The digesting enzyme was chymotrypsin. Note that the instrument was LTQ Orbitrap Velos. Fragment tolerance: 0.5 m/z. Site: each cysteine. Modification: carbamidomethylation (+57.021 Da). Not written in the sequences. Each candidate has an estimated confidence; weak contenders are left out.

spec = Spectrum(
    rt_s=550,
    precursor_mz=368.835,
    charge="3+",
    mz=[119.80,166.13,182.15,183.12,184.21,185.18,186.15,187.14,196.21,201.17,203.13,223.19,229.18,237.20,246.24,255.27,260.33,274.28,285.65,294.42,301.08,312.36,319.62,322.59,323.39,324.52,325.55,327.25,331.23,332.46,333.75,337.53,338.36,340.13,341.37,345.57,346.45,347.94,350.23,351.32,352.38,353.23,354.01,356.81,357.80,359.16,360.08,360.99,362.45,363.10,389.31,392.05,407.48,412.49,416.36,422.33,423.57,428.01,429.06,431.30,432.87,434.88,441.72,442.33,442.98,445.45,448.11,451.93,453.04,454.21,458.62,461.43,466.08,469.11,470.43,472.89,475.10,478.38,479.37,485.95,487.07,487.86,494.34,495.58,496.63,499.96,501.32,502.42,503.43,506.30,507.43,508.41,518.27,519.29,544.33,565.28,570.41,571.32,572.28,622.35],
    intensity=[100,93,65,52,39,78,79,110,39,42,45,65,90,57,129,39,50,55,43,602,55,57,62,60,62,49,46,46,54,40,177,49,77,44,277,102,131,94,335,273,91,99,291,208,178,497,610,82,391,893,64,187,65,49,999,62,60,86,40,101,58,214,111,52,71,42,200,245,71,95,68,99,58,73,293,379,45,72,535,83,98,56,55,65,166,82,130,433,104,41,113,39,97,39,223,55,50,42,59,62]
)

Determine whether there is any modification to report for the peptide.
None to report.

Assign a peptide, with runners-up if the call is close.
CLDEARHGF
Estimated confidence: near certain

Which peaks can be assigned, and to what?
[(166.13, "y1"), (223.19, "y2"), (360.08, "y3"), (294.42, "y5^2"), (359.16, "y6^2"), (416.36, "y7^2"), (472.89, "y8^2"), (518.27, "b4"), (441.72, "b7^2"), (470.43, "b8^2"), (363.10, "prec-18^3"), (360.99, "y3 iso1"), (519.29, "b4 iso1")]